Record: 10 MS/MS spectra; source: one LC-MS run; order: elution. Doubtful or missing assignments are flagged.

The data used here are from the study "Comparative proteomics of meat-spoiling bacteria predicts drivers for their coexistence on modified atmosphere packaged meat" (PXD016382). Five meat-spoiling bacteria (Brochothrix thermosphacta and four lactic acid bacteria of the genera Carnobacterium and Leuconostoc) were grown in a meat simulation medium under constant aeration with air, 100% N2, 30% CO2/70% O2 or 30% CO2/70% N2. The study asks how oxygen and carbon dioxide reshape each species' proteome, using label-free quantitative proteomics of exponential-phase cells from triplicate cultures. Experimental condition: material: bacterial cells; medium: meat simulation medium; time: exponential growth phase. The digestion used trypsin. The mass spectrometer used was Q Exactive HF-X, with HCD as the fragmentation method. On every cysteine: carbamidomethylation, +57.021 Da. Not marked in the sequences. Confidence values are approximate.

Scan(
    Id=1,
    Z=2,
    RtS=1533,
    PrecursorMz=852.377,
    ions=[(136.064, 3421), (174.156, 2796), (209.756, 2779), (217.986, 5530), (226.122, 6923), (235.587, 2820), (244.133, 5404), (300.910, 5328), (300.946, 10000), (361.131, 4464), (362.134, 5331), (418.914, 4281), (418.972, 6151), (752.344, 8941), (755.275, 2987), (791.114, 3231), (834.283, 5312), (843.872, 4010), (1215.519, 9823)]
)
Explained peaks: no assignments
Sequence: no confident match

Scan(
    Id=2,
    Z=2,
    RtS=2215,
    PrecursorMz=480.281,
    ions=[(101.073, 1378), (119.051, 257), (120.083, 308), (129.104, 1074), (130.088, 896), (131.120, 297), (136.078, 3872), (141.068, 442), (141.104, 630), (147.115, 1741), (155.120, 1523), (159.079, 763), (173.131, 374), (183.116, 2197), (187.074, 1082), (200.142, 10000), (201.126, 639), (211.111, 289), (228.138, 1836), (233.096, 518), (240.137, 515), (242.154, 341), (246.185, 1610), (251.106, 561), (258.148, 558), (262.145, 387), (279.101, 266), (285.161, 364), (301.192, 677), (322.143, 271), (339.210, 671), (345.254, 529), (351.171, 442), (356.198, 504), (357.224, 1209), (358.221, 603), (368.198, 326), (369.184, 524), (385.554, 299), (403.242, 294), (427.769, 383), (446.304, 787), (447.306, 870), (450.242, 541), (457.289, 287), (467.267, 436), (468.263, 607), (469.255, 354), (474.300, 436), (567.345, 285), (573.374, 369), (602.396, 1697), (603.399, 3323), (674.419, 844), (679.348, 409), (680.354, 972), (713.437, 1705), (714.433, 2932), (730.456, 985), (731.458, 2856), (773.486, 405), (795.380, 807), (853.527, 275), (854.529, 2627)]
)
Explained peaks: 147.12 is y1+ | 246.19 is y2+ | 474.30 is y4+ | 573.37 is y5+ | 674.42 is y6+ | 773.49 is y7+ | 187.07 is b2+ | 129.10 is y1-H2O+ | 130.09 is y1-NH3+ | 369.18 is b4-H2O+ | 159.08 is a2+ | 258.15 is a3+
Sequence: GEVTVVEVK - probable, 90%
Chemical formula: C42H74N10O15 | Calculated mass: 958.5335 Da | Cleavages seen: 6 of 8 | From protein: DNA topoisomerase 4 subunit A (parC, A0A1D2L5Y2) | Protein's organism: Brochothrix thermosphacta | Order taken from the database: G1-E2, V6-E7

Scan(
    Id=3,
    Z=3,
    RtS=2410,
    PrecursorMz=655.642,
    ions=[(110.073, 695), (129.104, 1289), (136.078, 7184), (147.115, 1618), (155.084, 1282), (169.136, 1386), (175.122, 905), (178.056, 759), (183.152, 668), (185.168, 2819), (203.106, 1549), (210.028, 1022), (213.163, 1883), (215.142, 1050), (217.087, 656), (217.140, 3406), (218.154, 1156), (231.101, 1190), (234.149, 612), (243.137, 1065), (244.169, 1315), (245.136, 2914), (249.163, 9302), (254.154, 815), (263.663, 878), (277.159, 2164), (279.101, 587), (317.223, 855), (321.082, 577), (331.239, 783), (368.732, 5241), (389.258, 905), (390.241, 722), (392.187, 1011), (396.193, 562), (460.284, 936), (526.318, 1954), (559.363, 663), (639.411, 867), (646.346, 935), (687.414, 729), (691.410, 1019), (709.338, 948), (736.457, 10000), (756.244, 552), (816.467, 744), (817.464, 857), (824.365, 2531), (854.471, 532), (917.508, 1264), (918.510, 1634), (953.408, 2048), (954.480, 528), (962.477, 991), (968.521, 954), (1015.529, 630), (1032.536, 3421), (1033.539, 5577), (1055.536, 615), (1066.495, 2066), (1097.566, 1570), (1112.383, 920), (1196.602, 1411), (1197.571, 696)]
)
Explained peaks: no assignments
Sequence: no confident match

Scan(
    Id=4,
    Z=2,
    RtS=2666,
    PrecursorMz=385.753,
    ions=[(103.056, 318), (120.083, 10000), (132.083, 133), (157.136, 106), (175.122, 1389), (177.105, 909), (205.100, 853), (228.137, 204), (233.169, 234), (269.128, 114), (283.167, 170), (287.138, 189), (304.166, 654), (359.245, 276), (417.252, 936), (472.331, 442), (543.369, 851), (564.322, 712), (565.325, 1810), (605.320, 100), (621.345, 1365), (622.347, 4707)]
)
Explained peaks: 175.12 is y1+ | 359.25 is y3+ | 472.33 is y4+ | 543.37 is y5+ | 228.14 is b3+
Sequence: GGIALAIR - probable, 90%
Chemical formula: C34H63N11O9 | Calculated mass: 769.4810 Da | Cleavages seen: 4 of 7 | From protein: Signal recognition particle receptor FtsY (ftsY, A0A1D2KXM9) | Protein's organism: Brochothrix thermosphacta | Order taken from the database: G1-I3, A6-I7

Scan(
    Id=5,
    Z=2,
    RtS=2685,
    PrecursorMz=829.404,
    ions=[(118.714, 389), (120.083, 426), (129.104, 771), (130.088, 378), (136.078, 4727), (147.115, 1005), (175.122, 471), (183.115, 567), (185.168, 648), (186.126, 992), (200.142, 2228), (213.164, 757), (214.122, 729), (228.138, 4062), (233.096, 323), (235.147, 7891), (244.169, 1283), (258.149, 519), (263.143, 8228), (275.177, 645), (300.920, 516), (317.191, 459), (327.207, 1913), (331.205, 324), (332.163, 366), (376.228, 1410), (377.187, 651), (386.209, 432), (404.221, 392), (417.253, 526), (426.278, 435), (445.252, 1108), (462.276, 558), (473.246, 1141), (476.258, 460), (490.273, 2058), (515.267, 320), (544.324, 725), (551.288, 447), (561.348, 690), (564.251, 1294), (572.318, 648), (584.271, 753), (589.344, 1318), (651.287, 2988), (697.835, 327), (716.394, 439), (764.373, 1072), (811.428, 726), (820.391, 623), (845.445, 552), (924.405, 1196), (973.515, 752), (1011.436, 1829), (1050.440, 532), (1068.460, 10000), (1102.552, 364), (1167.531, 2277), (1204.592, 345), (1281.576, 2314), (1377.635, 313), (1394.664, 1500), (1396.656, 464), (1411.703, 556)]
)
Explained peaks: no assignments
Sequence: no reliable match

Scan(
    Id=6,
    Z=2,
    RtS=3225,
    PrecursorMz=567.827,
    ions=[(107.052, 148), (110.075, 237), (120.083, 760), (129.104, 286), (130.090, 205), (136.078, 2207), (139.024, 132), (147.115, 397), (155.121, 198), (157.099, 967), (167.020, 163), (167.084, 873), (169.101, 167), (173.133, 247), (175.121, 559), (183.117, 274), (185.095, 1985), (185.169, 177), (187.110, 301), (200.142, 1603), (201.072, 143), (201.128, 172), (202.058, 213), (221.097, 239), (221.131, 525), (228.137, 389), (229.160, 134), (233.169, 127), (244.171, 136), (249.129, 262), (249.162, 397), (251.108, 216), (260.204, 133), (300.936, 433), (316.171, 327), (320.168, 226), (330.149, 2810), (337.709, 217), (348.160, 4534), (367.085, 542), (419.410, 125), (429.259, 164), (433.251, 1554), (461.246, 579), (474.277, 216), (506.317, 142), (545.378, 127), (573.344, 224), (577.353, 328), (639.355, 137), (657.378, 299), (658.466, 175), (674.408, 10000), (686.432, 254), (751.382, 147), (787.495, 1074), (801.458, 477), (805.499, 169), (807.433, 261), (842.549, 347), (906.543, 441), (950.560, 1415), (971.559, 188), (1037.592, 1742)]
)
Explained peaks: no assignments
Sequence: no confident match

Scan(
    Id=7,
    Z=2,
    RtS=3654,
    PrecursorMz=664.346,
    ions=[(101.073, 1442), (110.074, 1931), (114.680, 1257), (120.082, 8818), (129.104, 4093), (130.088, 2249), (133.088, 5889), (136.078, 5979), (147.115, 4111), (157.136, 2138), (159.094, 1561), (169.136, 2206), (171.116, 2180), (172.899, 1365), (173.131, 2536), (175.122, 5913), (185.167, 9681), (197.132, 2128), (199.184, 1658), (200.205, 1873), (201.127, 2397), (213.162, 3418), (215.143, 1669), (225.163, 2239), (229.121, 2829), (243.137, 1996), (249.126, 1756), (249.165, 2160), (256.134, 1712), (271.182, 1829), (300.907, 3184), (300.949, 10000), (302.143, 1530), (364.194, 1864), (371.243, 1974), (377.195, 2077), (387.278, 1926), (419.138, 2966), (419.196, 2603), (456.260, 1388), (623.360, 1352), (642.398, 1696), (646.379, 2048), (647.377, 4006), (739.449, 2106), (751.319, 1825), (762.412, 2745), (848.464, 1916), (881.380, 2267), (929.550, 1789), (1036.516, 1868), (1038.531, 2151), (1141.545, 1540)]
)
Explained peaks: no assignments
Sequence: no confident match

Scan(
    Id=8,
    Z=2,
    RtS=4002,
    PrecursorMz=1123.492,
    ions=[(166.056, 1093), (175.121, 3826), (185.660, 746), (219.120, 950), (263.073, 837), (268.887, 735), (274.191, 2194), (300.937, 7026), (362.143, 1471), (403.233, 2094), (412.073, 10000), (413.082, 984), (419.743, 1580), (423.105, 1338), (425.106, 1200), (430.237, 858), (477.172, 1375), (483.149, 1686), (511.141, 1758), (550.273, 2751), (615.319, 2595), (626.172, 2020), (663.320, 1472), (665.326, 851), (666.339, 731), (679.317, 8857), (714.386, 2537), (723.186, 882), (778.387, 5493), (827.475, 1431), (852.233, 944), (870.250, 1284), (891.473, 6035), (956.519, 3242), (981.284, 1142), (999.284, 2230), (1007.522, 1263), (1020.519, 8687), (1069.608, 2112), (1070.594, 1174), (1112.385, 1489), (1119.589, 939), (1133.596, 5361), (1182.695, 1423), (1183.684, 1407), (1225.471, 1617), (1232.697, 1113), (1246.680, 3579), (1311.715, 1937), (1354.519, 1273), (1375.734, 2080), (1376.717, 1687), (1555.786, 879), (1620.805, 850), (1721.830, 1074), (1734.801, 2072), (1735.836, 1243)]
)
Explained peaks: no assignments
Sequence: unassigned

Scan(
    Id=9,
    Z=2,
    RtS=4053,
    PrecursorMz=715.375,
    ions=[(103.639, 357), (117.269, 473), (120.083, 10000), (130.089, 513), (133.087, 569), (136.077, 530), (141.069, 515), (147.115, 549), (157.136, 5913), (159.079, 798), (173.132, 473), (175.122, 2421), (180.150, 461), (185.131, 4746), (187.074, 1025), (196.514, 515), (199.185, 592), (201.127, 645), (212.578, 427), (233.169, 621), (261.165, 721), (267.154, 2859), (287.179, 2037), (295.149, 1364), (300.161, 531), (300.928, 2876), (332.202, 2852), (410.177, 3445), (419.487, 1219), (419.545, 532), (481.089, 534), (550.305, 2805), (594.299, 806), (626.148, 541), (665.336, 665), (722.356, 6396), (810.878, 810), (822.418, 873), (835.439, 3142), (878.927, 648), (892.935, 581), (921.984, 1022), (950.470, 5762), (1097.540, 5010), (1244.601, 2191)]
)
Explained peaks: no assignments
Sequence: no peptide assigned

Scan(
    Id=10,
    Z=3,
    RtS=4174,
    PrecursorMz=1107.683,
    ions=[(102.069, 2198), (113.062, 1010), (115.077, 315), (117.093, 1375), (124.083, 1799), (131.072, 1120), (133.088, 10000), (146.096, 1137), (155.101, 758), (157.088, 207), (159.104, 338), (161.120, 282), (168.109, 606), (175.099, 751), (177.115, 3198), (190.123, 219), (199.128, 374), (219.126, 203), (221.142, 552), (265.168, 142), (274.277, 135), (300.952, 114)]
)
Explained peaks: no assignments
Sequence: no confident match